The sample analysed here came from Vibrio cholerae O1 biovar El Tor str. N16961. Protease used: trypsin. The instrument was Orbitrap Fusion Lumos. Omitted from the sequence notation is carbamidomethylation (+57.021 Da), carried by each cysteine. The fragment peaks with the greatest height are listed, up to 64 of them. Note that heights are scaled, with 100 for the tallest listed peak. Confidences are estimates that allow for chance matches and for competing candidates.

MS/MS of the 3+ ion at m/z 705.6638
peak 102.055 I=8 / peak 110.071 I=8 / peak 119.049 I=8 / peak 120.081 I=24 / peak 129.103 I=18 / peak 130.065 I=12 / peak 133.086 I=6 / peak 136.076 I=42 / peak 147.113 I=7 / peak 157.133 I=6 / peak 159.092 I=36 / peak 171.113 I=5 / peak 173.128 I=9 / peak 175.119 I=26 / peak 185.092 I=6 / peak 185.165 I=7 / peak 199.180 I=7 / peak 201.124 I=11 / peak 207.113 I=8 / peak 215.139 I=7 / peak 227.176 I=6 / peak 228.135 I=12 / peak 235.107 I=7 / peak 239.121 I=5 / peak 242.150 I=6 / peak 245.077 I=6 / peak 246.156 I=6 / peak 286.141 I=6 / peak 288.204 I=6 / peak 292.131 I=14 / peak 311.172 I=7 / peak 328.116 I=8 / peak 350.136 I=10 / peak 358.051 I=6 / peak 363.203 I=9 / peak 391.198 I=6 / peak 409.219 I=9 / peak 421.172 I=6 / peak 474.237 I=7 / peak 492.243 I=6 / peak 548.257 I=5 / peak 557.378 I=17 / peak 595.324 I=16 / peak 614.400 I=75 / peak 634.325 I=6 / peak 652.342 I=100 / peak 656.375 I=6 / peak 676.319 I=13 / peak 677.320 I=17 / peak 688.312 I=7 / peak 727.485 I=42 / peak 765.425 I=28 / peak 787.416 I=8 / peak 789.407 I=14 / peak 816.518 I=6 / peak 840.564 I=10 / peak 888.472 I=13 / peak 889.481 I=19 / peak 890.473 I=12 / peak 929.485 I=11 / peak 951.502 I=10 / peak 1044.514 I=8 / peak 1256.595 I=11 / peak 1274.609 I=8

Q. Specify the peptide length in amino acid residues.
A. Residues: 19.

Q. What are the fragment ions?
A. 175.119 is y1 +R; 246.156 is y2 +A; 409.219 is y3 +Y; 595.324 is y5 +SV; 652.342 is y6 +G; 765.425 is y7 +L; 951.502 is y8 +W; 292.131 is b3 +AGY; 391.198 is b4 +V; 634.325 is y6-H2O; 363.203 is a4; 136.076 is Imm-Y; 159.092 is Imm-W

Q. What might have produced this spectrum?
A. AGYVSIDNNDDWLGSVYAR
ID confidence: near certain
Further peaks fit a co-eluting peptide: KVQLNCSVDETLLGGVIIR/3 at m/z 705.39, with 288.204 is y2; 557.378 is y5; 614.400 is y6; 727.485 is y7; 840.564 is y8; 929.485 is b8; 1044.514 is b9; 1274.609 is b11